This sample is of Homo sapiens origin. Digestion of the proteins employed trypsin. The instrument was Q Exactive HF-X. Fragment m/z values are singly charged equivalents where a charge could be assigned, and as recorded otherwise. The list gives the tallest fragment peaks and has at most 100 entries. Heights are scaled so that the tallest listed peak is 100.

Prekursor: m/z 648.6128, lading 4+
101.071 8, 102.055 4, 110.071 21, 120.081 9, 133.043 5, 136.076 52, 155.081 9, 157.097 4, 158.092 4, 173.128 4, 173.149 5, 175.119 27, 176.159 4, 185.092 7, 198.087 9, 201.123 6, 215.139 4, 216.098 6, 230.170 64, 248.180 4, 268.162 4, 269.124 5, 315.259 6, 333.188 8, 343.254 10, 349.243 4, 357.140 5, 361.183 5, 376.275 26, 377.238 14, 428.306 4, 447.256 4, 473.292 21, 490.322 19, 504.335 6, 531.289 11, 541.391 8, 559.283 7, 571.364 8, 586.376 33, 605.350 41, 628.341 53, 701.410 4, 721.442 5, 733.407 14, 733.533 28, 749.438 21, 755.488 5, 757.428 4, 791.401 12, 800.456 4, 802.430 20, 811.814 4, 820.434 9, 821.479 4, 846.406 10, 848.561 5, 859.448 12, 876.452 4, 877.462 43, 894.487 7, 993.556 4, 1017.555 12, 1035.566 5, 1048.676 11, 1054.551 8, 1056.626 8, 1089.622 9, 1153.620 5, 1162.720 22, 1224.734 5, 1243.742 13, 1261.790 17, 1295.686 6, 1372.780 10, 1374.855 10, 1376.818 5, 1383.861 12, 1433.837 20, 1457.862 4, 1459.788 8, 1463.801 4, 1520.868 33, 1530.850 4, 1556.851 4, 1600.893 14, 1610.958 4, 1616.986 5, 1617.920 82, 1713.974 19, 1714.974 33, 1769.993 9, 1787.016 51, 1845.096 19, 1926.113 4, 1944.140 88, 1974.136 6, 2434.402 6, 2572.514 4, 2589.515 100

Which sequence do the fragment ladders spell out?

Charge 4+ and m/z 648.6128 put the neutral mass of the precursor at 2590.422 Da.

y ions read from the C-terminal end; the starting point is water plus a proton (19.018):
y1 376.275: +357.257 = K(+229.16)
y2 733.533: +357.258 = K(+229.16)
y3 848.561: +115.028 = D
y5 1048.676: +200.115 = tentatively L/I + S, or T + V, order unknown
y6 1162.720: +114.044 = N
y7 1261.790: +99.070 = V
y8 1376.818: +115.028 = D
y9 1433.837: +57.019 = G
y10 1520.868: +87.031 = S
y11 1617.920: +97.052 = P
y12 1714.974: +97.054 = P
Last y -> MH+ (whole peptide): 876.46 = a gap of unknown composition

b series, N-terminal residue first, counted from a proton (1.007):
b1 377.238: +376.231 = F with the terminal +229.16
b2 490.322: +113.084 = L/I
b3 605.350: +115.028 = D
b4 733.407: +128.057 = Q
b5 820.434: +87.027 = S
b6 877.462: +57.028 = G

Combined: [TMT6plex]-FLDQSGPPSGDVN[gap 200.115]DK[TMT6plex]K[TMT6plex]. These steps give only the mass of each gap. Leu and Ile weigh the same, so both are written L.

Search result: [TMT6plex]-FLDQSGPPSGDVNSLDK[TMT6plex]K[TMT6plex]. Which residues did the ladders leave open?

- SL: calculated 200.116, observed 200.115
Its calculated mass is 2590.421 Da, and the precursor gives 2590.422.

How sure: 99%
Marked peaks: 1617.920 [y11] | 230.170 [whole tag] | 877.462 [b6] | 605.350 [b3] | 1520.868 [y10] | 586.376 [int LDK[TMT6plex]] | 1714.974 [y12] | 733.533 [y2] | 376.275 [y1] | 1162.720 [y6] | 1433.837 [y9] | 802.430 [b5-H2O] | 490.322 [b2] | 1261.790 [y7] | 733.407 [b4] | 1600.893 [y11-NH3] | 377.238 [b1] | 859.448 [b6-H2O] | 1048.676 [y5] | 120.081 [immonium F] | 820.434 [b5] | 101.071 [immonium Q] | 357.140 [int PSGD] | 848.561 [y3] | 1376.818 [y8] | 800.456 [y11-H2O(2+)] | 349.243 [a1]